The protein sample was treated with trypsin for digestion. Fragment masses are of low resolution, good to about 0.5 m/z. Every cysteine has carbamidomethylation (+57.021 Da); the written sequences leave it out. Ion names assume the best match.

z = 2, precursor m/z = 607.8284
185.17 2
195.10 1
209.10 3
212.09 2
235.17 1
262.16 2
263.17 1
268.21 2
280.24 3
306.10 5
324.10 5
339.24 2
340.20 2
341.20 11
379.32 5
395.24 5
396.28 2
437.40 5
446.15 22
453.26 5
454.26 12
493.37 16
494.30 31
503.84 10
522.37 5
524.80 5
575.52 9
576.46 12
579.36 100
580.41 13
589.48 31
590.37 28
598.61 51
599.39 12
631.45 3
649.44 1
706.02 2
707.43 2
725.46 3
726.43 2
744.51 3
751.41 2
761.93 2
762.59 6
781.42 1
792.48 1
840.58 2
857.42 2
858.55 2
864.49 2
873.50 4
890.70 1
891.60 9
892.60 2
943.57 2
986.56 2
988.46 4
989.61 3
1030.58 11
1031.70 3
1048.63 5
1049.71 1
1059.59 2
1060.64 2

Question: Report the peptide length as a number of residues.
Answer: Peptide length = 10 residues.

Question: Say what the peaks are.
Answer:
185.17  y(1)
762.59  y(6)
891.60  y(7)
446.15  y(7)^2
503.84  y(8)^2
209.10  b(2)
324.10  b(3)
453.26  b(4)
751.41  b(7)
864.49  b(8)
1030.58  b(9)
631.45  y(5)-H2O
744.51  y(6)-H2O
873.50  y(7)-H2O
306.10  b(3)-H2O
598.61  parent-H2O^2
892.60  y(7) M+1
1031.70  b(9) M+1

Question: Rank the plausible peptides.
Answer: HADELNAIR(+10.01)R(+10.01) - 99%

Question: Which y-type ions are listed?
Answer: y1, y6, y7 and y8.